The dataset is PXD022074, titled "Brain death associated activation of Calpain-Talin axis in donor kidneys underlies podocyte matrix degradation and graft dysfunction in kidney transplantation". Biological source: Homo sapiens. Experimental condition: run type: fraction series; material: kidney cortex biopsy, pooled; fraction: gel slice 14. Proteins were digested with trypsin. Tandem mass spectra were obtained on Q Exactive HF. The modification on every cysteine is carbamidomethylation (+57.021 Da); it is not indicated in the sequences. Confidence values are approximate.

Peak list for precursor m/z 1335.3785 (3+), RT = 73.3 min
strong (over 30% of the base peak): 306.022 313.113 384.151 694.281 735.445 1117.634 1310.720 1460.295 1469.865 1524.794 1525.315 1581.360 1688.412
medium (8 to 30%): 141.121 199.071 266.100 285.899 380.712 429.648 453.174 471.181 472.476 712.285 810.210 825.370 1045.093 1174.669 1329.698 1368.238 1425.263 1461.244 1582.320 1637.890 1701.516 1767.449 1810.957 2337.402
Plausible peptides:
  (+26)-DGNASGTTLLEALDCILPPTRPTDKPLRLPLQDVYK - 40%
Marked peaks: {"b2": 199.071, "b3": 313.113, "b4": 384.151, "b5-H2O": 453.174, "b5": 471.181, "b8-H2O": 712.285, "y12++": 735.445, "b9-H2O": 825.370, "y19++": 1117.634, "y22++": 1310.720, "precursor-NH3+++": 1329.698, "y23++": 1368.238, "y25++": 1460.295, "y12": 1469.865, "y26++": 1524.794, "y27++": 1581.360, "y28++": 1637.890, "y29++": 1688.412, "y31++": 1767.449, "y32++": 1810.957}